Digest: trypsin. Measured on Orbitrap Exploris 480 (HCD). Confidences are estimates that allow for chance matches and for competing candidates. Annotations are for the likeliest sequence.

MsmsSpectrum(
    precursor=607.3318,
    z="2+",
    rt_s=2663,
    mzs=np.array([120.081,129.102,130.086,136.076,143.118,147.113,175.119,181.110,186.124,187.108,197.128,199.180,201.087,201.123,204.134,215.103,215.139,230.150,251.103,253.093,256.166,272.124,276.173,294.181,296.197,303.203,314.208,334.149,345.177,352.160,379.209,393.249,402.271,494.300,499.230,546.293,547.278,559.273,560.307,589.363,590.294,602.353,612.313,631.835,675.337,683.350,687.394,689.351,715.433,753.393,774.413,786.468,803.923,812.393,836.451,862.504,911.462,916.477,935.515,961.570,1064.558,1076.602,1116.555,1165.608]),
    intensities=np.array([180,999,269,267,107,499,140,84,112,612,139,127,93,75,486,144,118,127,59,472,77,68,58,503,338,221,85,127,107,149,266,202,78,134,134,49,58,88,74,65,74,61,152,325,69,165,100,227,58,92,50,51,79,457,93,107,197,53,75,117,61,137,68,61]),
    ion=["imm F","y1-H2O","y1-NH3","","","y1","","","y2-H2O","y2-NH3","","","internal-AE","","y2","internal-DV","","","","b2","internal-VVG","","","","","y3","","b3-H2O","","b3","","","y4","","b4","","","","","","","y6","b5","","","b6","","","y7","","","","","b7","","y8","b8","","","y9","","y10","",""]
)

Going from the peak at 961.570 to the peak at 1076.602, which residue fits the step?
The step is 115.032; aspartate (D) has residue mass 115.027 and matches it.

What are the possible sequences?
HDVFLAEVVGK
Confidence: very high

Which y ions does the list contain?
y1, y2, y3, y4, y6, y7, y8, y9 and y10.

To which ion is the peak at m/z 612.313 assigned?
Peak at m/z 612.313, assigned b5: the first 5 residues (HDVFL), charge 1+.

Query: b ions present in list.
b2, b3, b4, b5, b6, b7 and b8.